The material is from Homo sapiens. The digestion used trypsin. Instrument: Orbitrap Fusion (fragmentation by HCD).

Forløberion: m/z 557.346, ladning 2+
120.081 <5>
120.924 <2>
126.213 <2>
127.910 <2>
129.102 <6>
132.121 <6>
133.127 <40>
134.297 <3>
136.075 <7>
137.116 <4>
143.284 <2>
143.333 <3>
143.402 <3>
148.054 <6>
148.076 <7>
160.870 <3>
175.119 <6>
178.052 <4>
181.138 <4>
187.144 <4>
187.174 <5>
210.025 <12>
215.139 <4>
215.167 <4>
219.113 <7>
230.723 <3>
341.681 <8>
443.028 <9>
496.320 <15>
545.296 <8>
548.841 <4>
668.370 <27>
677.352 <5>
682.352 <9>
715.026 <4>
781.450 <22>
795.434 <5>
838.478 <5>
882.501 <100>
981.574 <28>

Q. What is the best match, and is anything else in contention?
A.
1. K(+4)VTLGDTLTR(+6), 99%

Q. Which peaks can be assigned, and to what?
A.
181.138  y1
187.144  internal-TL-CO
215.139  internal-TL
215.167  b2-NH3
496.320  y4
548.841  p-NH3++
668.370  y6
781.450  y7
882.501  y8
981.574  y9

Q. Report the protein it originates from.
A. Apoptotic chromatin condensation inducer in the nucleus (ACIN1, Q9UKV3), residues 970 to 979.